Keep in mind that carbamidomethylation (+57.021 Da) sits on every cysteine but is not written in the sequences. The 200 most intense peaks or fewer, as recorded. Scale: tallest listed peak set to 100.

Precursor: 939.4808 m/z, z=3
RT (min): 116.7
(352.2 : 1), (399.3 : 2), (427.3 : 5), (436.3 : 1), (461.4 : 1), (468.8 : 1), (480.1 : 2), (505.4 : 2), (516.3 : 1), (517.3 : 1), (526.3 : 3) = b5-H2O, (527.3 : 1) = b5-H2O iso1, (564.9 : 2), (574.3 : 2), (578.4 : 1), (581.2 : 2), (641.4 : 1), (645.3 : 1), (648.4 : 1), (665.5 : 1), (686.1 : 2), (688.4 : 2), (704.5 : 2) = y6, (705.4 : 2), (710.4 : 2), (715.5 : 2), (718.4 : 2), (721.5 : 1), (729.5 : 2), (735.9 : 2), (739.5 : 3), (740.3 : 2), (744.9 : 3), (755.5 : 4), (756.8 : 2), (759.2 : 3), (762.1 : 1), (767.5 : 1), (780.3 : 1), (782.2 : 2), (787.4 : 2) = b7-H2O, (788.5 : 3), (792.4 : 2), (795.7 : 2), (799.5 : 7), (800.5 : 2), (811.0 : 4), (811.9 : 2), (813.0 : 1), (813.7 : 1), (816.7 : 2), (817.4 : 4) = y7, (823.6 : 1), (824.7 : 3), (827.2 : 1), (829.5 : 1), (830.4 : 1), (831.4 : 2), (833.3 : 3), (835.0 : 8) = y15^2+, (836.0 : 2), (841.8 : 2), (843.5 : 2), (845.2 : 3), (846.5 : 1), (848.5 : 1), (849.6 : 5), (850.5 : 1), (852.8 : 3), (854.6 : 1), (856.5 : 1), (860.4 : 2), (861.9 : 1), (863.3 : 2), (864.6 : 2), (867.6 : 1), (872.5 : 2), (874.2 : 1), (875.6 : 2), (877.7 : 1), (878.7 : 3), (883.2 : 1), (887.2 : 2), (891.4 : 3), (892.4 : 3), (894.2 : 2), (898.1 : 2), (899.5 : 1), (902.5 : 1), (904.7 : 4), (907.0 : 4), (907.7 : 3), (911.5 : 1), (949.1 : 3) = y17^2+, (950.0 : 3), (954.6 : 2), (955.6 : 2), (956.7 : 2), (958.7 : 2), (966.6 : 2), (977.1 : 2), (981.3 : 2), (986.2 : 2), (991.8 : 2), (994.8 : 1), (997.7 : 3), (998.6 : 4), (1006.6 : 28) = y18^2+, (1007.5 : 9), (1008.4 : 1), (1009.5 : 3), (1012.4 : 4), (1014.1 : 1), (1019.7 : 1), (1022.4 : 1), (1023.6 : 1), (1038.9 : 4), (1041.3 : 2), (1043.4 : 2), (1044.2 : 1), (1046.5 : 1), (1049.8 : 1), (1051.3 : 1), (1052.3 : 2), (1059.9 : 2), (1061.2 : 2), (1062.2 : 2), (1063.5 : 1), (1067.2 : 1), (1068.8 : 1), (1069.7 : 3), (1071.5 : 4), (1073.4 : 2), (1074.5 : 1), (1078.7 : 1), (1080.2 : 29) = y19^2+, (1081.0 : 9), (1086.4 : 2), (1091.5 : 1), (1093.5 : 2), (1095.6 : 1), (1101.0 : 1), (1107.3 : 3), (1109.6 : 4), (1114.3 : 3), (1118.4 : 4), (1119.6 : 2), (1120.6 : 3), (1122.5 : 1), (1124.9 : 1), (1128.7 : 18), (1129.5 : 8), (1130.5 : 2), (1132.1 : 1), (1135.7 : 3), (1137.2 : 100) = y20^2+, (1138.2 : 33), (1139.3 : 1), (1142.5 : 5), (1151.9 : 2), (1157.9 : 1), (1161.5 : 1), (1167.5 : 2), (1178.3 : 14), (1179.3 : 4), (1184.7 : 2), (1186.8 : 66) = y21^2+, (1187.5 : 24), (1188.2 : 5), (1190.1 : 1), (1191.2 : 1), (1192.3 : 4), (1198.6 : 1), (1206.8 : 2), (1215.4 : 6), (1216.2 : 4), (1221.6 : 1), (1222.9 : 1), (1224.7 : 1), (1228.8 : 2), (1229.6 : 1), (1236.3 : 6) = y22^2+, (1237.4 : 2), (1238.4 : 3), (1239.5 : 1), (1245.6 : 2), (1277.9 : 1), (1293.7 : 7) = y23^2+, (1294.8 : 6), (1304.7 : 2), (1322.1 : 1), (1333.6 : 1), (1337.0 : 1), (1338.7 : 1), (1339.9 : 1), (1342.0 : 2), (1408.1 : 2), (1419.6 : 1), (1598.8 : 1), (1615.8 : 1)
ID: ETDVVNFDDIASSENLLHLTANR(+10.01)PK(+8.01) (99%)
Mods: a heavy SILAC label on R23 and a heavy SILAC label on K25
Elemental formula: C108[13C]12H192N28[15N]6O43
Calculated monoisotopic mass: 2815.4107 Da
Precursor error: +3.5 ppm
Intensity explained: 35%
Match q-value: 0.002

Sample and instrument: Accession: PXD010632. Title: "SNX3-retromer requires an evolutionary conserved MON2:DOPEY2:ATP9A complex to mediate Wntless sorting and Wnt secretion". The sample comes from Homo sapiens. Recorded for this sample: strain: RPE-1; material: cell lysate; extract: GFP nanotrap immunoprecipitation; silac channels: GFP (light), GFP-SNX3 (medium), GFP-SNX12 (heavy). Digestion protease: trypsin. These are CID spectra acquired on LTQ Orbitrap Velos. Fragment m/z values are accurate only to about 0.5.